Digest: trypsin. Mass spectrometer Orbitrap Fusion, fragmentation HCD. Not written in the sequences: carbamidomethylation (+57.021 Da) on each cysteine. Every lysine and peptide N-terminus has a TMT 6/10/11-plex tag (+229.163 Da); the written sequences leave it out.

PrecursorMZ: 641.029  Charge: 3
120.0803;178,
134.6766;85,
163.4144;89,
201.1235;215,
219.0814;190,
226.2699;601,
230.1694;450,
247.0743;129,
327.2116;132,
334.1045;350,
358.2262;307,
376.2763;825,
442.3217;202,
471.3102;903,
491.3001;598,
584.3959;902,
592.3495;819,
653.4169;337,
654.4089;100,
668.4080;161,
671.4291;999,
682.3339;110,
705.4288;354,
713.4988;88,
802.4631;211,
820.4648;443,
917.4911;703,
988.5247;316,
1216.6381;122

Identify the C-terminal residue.
Lysine (K)

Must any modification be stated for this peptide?
No.

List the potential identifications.
GALLSMDALDLTDK (99%)

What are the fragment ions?
- b5, 671.4291
- b3, 471.3102
- b4, 584.3959
- y1, 376.2763
- y3, 592.3495
- b7, 917.4911
- y2, 491.3001
- cleaved tag, 230.1694
- y5, 820.4648
- y4, 705.4288
- internal SMD, 334.1045
- b5-H2O, 653.4169
- b8, 988.5247
- b2, 358.2262
- internal LS, 201.1235
- b6, 802.4631
- internal MD, 247.0743
- b10, 1216.6381

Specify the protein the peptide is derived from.
Apoptosis-associated speck-like protein containing a CARD (PYCARD, Q9ULZ3), residues 42 to 55.

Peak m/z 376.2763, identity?
Identity of m/z 376.2763: y1 - the last residue (K), charge 1+.

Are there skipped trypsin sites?
No missed cleavages.

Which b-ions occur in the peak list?
b2, b3, b4, b5, b6, b7, b8 and b10.